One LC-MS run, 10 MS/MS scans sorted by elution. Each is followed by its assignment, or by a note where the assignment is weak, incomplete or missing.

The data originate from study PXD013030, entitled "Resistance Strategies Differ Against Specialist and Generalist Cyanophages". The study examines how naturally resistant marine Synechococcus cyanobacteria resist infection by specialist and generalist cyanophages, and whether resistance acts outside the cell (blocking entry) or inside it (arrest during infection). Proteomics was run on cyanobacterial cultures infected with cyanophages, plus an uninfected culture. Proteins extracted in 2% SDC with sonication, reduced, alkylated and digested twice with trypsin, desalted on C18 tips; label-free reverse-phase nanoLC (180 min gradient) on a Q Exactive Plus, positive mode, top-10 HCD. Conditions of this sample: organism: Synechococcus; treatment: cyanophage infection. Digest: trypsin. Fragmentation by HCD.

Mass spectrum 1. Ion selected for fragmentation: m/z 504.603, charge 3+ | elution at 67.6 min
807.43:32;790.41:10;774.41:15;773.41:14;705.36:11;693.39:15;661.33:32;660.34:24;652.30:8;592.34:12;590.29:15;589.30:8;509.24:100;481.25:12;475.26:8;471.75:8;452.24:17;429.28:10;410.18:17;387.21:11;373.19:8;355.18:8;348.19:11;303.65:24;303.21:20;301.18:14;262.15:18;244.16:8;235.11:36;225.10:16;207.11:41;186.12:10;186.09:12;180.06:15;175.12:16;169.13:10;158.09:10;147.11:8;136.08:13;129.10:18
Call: SHANVPVNTYK[Carbamidomethyl]PK, 70%
Peak annotations: [(509.24, "b5"), (807.43, "y6"), (303.65, "b6(2+)"), (129.10, "y1-H2O"), (410.18, "b4"), (225.10, "b2"), (693.39, "y5"), (136.08, "immonium Y"), (481.25, "a5"), (592.34, "y4"), (705.36, "b7"), (790.41, "y6-NH3"), (429.28, "y3"), (244.16, "y2"), (147.11, "y1")]

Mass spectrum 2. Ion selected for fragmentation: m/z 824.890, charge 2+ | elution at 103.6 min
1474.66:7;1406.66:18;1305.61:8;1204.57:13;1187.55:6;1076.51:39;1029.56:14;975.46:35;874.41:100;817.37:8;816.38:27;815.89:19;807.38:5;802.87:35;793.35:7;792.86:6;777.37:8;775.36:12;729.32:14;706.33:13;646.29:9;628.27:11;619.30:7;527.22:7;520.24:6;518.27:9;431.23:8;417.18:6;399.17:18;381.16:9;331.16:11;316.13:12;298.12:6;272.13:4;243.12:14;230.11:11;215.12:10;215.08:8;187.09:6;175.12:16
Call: unidentified

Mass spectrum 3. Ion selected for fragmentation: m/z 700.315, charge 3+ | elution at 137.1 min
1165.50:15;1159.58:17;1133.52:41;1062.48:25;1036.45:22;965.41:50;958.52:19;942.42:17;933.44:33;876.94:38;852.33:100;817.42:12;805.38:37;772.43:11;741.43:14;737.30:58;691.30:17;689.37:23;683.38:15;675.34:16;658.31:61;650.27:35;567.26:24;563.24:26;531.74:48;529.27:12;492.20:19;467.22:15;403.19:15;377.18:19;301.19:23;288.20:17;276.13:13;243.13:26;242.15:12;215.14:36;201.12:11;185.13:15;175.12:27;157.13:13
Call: RVGSEEFQEALDSSADSDR isolated at M+1, 99%
Share of listed intensity explained: 69%
Backbone bonds with an ion: 13 of 18
Order not fixed by the main ion series: R1-E5, S17-D18
Peak annotations: [(852.33, "y8"), (658.31, "b6"), (737.30, "y7"), (965.41, "y9"), (531.74, "b9(2+)"), (1133.52, "b10"), (805.38, "b7"), (650.27, "y6"), (933.44, "b8"), (175.12, "y1"), (563.24, "y5"), (1062.48, "b9"), (567.26, "b10(2+)"), (1036.45, "y10"), (377.18, "y3"), (492.20, "y4"), (1165.50, "y11"), (467.22, "b8(2+)"), (185.13, "int. AL"), (403.19, "b7(2+)"), (157.13, "int. AL-CO"), (276.13, "int. FQ"), (529.27, "b5")]

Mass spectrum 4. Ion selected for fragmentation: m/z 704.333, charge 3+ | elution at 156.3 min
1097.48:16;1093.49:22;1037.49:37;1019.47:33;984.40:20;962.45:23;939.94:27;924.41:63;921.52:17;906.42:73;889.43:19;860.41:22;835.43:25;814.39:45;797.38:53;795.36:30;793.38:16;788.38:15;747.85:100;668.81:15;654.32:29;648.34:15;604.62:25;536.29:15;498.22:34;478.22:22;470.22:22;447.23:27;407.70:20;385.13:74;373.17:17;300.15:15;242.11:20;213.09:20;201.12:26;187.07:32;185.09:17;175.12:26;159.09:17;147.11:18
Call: GELPEGWDK[Carbamidomethyl]DLPTAGPDEK, 25%; alternatively GELPEGWDKD[Carbamidomethyl]LPTAGPDEK, 5%; alternatively GELPEGWD[Carbamidomethyl]KDLPTAGPDEK, 5%
The fragments leave the site open.
Peak annotations (top candidate): [(906.42, "y16(2+)"), (814.39, "y8"), (187.07, "b2"), (604.62, "y16(3+)"), (470.22, "y4-H2O"), (407.70, "y8(2+)"), (147.11, "y1"), (373.17, "y3-H2O"), (159.09, "immonium W"), (793.38, "y14(2+)"), (300.15, "b3")]

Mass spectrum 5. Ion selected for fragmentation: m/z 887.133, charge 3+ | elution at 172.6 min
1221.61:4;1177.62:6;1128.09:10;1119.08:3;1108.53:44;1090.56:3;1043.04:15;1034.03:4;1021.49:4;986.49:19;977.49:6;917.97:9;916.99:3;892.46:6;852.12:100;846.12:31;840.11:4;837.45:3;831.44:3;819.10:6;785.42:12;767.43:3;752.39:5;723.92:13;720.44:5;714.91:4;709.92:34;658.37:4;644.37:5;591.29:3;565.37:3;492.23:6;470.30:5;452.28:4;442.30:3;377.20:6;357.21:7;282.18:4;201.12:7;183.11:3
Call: no peptide assigned

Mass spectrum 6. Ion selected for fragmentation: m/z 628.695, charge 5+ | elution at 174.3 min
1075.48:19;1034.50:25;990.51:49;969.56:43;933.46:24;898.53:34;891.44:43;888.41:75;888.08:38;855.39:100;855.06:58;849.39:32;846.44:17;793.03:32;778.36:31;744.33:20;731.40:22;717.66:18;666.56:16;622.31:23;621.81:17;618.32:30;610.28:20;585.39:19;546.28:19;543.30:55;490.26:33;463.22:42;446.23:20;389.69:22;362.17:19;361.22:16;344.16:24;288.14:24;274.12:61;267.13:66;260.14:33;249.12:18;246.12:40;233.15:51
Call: TTSWVWNLHANAHDFDAHTSDLQEVSR isolated at M+2, 85%
Share of listed intensity explained: 39%
Backbone bonds with an ion: 12 of 26
Order not fixed by the main ion series: T1-W4, N7-L8, H9-D16, A17-H18, V25-R27
Peak annotations: [(855.39, "y22(3+) M+1"), (888.41, "y23(3+) M+1"), (855.06, "y22(3+)"), (888.08, "y23(3+)"), (490.26, "y4"), (793.03, "y21(3+)"), (618.32, "y5"), (1034.50, "y9"), (933.46, "y8"), (622.31, "y11(2+) M+1"), (731.40, "y6"), (1075.48, "y19(2+)"), (621.81, "y11(2+)"), (846.44, "y7"), (361.22, "y3")]

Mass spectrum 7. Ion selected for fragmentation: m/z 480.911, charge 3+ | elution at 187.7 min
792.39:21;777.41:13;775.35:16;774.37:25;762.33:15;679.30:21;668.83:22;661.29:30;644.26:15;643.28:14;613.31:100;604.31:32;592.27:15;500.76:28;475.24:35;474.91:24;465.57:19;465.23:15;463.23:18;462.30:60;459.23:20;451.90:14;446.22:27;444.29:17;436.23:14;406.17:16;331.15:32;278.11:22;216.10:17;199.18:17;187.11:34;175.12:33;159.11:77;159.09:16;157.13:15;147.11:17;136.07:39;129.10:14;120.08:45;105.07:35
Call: unassigned

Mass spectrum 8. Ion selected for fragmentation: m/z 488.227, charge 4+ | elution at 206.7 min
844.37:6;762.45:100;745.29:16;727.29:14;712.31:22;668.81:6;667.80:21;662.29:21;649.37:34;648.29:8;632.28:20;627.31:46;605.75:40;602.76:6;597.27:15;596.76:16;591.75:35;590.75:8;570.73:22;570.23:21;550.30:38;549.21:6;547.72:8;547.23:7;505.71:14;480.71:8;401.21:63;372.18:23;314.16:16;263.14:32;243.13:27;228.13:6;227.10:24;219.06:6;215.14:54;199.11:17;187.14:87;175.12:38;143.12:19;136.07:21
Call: IEELMAAVDEAIPEPER, carrying a calcium ion in place of two protons (+37.947 Da) at an undetermined site, 90%
Peak annotations: [(401.21, "y3"), (215.14, "a2"), (627.31, "y5"), (175.12, "y1"), (243.13, "b2"), (372.18, "b3"), (667.80, "y12(2+)"), (632.28, "y11(2+)"), (314.16, "y5(2+)"), (596.76, "y10(2+)"), (547.72, "y9(2+) M+1"), (547.23, "y9(2+)")]

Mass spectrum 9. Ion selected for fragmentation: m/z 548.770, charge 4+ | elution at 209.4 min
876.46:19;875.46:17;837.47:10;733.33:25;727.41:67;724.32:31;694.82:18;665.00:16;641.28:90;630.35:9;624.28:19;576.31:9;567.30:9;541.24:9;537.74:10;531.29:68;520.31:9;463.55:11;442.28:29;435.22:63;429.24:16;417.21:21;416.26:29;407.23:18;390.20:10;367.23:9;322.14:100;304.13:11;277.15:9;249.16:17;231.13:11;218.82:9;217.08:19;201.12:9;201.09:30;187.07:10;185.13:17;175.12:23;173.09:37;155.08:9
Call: AEYLVDLPDINPSPVDLQR + a potassium ion in place of a proton (+37.956 Da) (site open), 40%
Peak annotations: [(531.29, "y4"), (727.41, "y6"), (173.09, "a2"), (201.09, "b2"), (416.26, "y3"), (175.12, "y1"), (694.82, "y12(2+)"), (630.35, "y5")]

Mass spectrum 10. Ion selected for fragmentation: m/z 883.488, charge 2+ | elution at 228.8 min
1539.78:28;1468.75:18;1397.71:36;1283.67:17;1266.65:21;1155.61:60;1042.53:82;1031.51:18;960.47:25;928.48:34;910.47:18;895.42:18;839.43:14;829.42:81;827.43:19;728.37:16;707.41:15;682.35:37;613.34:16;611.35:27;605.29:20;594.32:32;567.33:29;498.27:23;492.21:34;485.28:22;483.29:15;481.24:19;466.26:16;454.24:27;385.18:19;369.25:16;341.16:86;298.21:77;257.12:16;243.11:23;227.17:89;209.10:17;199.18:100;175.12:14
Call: LIAANQLNVFDLLHAN, 99%
Share of listed intensity explained: 79%
Backbone bonds with an ion: 12 of 15
Termini: one end was not made by the enzyme
Order not fixed by the main ion series: H14-N16
Peak annotations: [(199.18, "a2"), (227.17, "b2"), (341.16, "y3"), (1042.53, "y9"), (829.42, "y7"), (298.21, "b3"), (1155.61, "y10"), (682.35, "y6"), (1397.71, "y12"), (928.48, "y8"), (594.32, "b6-NH3"), (567.33, "y5"), (1539.78, "y14"), (454.24, "y4"), (611.35, "b6"), (243.11, "int. NQ"), (1266.65, "y11-NH3"), (385.18, "int. AANQ"), (910.47, "y8-H2O"), (1468.75, "y13"), (209.10, "int. HA"), (1283.67, "y11"), (257.12, "int. AAN"), (369.25, "b4"), (466.26, "b5-NH3"), (483.29, "b5")]